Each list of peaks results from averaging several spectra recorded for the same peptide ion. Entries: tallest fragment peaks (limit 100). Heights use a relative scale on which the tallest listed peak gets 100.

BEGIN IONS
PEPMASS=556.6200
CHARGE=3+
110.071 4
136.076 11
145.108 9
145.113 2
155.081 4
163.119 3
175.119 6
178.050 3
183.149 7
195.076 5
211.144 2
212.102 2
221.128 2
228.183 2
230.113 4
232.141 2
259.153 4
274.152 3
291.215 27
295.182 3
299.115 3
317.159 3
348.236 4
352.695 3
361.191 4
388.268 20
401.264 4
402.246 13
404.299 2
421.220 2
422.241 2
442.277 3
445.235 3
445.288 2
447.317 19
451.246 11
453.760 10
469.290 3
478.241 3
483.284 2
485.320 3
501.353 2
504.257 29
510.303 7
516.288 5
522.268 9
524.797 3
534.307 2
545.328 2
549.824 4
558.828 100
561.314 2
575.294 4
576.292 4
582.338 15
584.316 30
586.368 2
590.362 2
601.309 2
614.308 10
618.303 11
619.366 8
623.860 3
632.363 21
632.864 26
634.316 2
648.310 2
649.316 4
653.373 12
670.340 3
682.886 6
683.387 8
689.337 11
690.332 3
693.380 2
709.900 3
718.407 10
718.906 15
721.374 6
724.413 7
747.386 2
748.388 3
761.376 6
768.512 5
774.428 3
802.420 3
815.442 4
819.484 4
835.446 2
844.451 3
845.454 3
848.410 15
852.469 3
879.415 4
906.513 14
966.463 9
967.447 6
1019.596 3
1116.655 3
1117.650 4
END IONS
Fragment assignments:
291.215 y1
451.246 y2
614.308 y3
761.376 y4
848.410 y5
259.153 b1
469.290 b3
584.316 b4
721.374 b5
361.191 b5 2+
648.310 y9-NH3 2+
445.235 b7-H2O 2+
693.380 a5
110.071 Imm-H
136.076 Imm-Y
145.108 cleaved tag
Leading candidate: [iTRAQ4plex]-NPIDHVSFYC[Carbamidomethyl]K[iTRAQ4plex] (confident, 99%)
Backbone bonds with an ion: 9 of 10
Order not fixed by the main ion series: P2-I3

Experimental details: The sample was obtained from Plasmodium falciparum. Peptide fragmentation: HCD.